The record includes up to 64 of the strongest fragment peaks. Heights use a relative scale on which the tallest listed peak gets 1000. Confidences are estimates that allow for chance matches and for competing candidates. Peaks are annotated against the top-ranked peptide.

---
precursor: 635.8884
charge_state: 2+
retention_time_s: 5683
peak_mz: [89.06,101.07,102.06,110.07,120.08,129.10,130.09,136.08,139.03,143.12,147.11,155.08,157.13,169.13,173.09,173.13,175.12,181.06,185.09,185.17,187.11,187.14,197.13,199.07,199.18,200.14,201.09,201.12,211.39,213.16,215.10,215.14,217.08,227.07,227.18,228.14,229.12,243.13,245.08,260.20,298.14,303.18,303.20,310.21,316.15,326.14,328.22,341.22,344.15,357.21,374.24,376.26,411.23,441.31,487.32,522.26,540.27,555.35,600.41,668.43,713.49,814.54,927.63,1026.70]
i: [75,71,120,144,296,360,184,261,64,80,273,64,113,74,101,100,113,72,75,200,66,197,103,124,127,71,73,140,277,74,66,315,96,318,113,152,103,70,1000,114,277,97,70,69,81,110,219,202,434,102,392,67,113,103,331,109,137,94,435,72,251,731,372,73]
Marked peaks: y1 +K 147.11, y2 +L 260.20, y3 +N 374.24, y4 +L 487.32, y5 +L 600.41, y6 +I 713.49, y7 +T 814.54, y8 +I 927.63, y9 +V 1026.70, b2 +ED 245.08, b3 +V 344.15, y1-H2O 129.10, y1-NH3 130.09, y3-NH3 357.21, b2-H2O 227.07, b3-H2O 326.14, b5-H2O 540.27, a1 102.06, a2 217.08, a3 316.15, VI-CO internal 185.17, DV-CO internal 187.11, IT-CO internal 187.14, IT-H2O internal 197.13, IL-CO internal 199.18, LN-CO internal 200.14, VI internal 213.16, DV internal 215.10, IT internal 215.14, IL internal 227.18, LN internal 228.14, ITI-H2O internal 310.21, ITI internal 328.22, LLN internal 341.22, ITIL internal 441.31
Ranking: {"EDVITILLNLK": "99%"}
Matched intensity: 70%
Backbone bonds with an ion: 9 of 10
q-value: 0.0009
Measured neutral mass: 1269.762 Da
Order not shown by the fragments: E1-D2

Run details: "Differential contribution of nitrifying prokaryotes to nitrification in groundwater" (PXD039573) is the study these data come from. Conditions of this sample: material: groundwater filter biomass (0.2 µm); setting: karstic carbonate rock aquifer groundwater; extract: phenol-chloroform protein extract, in-gel tryptic digest. Proteins were cut into peptides with trypsin. Which instrument and fragmentation? Q Exactive HF and HCD.